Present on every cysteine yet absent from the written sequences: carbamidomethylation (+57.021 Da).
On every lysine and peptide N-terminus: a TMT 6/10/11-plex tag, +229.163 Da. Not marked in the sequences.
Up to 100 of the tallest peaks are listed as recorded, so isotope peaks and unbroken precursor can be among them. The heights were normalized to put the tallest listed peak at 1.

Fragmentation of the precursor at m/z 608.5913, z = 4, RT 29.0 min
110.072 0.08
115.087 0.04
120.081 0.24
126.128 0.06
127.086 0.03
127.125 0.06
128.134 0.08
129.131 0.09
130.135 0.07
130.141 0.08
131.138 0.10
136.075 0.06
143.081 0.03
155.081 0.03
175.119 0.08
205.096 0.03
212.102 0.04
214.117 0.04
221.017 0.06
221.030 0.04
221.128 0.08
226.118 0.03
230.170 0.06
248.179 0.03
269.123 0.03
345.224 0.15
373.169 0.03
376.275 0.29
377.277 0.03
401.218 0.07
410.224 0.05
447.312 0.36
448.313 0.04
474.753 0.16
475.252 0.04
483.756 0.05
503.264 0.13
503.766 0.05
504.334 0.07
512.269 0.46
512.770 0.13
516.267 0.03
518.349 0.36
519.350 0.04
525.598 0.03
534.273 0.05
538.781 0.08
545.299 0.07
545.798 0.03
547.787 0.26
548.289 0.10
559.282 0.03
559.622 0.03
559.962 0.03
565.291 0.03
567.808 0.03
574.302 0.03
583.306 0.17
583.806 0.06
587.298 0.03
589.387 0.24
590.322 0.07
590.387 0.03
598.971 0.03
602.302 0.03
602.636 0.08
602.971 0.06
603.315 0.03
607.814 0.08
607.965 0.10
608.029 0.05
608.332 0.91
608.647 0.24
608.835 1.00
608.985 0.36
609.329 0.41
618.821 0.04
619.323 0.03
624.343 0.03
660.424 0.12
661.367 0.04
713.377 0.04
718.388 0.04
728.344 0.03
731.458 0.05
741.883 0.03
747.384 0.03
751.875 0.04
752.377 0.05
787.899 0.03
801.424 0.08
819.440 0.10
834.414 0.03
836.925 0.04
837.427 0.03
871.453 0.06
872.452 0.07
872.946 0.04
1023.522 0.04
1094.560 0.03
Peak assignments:
mz,ion
376.28,y1
504.33,y2
545.30,b6²⁺
751.88,b11²⁺
801.42,b12²⁺
836.93,b13²⁺
872.45,b14²⁺
503.26,a3
230.17,intact tag
126.13,reporter
127.13,reporter
128.13,reporter
129.13,reporter
130.14,reporter
130.14,reporter
131.14,reporter
377.28,y1 iso1
545.80,b6²⁺ iso1
752.38,b11²⁺ iso1
837.43,b13²⁺ iso1
872.95,b14²⁺ iso1
First choice: DDASNKPSGDGVAAALQK
How sure: 90%
Chemical formula: C95[13C]12H178N25[15N]3O35
Calculated monoisotopic mass: 2430.3323 Da
Precursor mass error: +1.6 ppm
Share of listed intensity explained: 15%
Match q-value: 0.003

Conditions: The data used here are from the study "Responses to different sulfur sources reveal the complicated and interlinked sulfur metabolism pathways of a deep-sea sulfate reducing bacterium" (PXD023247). Sample organism: Oceanidesulfovibrio marinus. The sample: run type: fraction series; strain: CS1; material: cells. Protein digestion was performed with trypsin. Acquired on Q Exactive Plus with HCD.